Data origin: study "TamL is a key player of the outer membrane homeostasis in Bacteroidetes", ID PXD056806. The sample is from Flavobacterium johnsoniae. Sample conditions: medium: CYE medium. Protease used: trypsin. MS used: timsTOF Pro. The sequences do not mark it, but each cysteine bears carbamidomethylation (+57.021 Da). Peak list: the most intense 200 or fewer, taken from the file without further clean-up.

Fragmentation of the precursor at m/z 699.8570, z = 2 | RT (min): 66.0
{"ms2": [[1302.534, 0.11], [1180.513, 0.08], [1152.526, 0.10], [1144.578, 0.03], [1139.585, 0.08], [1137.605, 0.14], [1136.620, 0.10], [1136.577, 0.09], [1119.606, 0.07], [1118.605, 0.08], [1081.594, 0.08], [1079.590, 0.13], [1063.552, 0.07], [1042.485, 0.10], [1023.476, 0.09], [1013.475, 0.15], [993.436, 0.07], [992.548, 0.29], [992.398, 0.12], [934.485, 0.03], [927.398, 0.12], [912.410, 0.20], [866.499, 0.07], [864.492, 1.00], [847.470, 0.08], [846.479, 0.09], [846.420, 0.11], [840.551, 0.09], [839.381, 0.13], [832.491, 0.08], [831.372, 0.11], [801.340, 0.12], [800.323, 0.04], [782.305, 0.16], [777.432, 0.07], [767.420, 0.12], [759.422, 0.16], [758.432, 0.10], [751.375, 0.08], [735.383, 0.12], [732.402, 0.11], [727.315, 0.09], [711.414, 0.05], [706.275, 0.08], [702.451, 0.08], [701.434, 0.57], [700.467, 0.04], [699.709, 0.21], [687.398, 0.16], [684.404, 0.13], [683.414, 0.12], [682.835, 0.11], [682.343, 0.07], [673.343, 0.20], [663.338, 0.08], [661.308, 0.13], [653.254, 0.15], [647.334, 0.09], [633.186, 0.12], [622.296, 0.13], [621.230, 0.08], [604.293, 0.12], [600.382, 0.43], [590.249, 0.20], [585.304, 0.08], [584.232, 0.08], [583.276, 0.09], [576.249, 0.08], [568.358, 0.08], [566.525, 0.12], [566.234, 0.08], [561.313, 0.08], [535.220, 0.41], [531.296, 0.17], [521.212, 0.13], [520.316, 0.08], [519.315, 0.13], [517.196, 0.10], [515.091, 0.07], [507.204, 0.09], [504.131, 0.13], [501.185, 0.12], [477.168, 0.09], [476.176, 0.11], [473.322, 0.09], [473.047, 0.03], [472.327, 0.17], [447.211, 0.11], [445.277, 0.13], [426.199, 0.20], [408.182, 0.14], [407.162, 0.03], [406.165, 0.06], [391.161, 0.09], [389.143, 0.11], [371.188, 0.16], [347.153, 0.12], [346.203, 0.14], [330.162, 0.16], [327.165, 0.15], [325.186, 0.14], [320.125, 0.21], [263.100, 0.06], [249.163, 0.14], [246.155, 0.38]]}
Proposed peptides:
#1 DFGSQYTQLIAR	secure
Chemical formula: C62H95N17O20
Monoisotopic mass: 1397.6939 Da
Explained intensity: 32%
Bonds covered: 7 of 11
Protein's organism: Flavobacterium johnsoniae
Observed mass: 1397.699 Da
Termini: one end was not made by the enzyme
What each peak is: 246.155 y2, 263.100 b2, 320.125 b3, 389.143 b4-H2O, 407.162 b4, 472.327 y4, 517.196 b5-H2O, 531.296 y9-H2O++, 535.220 b5, 600.382 y5, 683.414 y6-H2O, 684.404 y6-NH3, 782.305 b7-NH3, 846.479 y7-H2O, 847.470 y7-NH3, 864.492 y7, 927.398 b8, 992.548 y8, 1079.590 y9, 1118.605 y10-H2O, 1119.606 y10-H2O M+1, 1136.620 y10